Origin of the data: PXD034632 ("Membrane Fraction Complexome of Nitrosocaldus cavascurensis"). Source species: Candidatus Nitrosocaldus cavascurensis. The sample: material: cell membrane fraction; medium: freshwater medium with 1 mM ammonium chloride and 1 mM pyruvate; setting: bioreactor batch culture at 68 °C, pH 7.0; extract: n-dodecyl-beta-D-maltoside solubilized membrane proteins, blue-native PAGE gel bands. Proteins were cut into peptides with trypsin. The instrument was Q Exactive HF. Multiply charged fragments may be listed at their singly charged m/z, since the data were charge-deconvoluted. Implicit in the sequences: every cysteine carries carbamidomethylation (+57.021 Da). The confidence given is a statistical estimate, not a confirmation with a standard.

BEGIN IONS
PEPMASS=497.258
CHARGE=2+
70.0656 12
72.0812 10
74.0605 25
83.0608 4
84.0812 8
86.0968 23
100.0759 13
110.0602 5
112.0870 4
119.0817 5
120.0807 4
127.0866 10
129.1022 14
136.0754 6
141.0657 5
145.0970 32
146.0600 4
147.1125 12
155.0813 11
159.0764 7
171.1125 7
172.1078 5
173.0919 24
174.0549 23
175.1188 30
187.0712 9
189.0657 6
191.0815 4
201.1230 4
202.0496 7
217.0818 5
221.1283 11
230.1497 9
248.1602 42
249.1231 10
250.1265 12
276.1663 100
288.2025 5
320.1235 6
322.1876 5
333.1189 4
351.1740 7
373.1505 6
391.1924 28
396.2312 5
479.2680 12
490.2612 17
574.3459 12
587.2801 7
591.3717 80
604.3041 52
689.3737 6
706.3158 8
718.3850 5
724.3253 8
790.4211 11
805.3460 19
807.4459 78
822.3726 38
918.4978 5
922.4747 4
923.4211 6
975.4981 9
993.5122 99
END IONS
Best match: ADTDFRIR - very likely
Mods: none; Matched intensity: 38%; Protein match: Putative Surface associated S-layer protein (NCAV_0187, A0A2K5AP30); Location: 836-843; Organism: Candidatus Nitrosocaldus; Measured neutral mass: 992.501 Da; Order taken from the database: T3-D4, F5-R6
Ions assigned: 993.5122 parent; 591.3717 y4; 807.4459 y6; 175.1188 y1; 74.0605 imm(T); 86.0968 imm(L/I); 574.3459 y4-NH3; 790.4211 y6-NH3; 187.0712 b2; 706.3158 b6; 159.0764 a2; 689.3737 y5-NH3; 288.2025 y2; 120.0807 imm(F); 922.4747 y7; 112.0870 imm(R-NH3)